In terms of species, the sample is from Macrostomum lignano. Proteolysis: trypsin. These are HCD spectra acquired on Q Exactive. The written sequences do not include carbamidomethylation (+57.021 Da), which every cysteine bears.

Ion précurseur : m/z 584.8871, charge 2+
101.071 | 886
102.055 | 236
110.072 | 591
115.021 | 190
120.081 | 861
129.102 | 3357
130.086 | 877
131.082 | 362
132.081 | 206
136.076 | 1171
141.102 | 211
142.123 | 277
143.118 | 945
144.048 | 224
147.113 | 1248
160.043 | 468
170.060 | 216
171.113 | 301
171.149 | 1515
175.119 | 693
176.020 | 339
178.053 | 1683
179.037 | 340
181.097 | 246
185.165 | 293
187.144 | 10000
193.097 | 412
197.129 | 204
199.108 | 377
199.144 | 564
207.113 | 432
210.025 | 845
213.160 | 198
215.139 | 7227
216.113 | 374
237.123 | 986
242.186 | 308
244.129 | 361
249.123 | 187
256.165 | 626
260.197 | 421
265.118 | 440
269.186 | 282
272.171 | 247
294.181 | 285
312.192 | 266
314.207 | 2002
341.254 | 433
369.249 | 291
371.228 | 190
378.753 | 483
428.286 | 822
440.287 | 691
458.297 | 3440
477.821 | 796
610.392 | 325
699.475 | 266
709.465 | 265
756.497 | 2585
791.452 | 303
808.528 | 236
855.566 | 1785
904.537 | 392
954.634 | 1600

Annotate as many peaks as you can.
y1 at 147.11 | y2 at 260.20 | y4 at 458.30 | y6 at 699.48 | y7 at 756.50 | y7++ at 378.75 | y8 at 855.57 | y8++ at 428.29 | y9 at 954.63 | y9++ at 477.82 | b2 at 215.14 | b3 at 314.21 | b8 at 808.53 | y1-H2O at 129.10 | y1-NH3 at 130.09 | y2-H2O at 242.19 | y4-H2O at 440.29 | b2-H2O at 197.13 | a2 at 187.14 | internal GL-CO at 143.12 | internal GL at 171.11 | internal VV-CO at 171.15 | internal PT-H2O at 181.10 | internal IV-CO at 185.17 | internal PT at 199.11 | internal VV at 199.14 | internal IV at 213.16 | internal VVG at 256.17 | internal PTI-H2O at 294.18 | internal PTI at 312.19 | internal IVVG at 369.25

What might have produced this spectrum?
TIVVGLKPTIK
P(correct): 99%
Runners-up: none found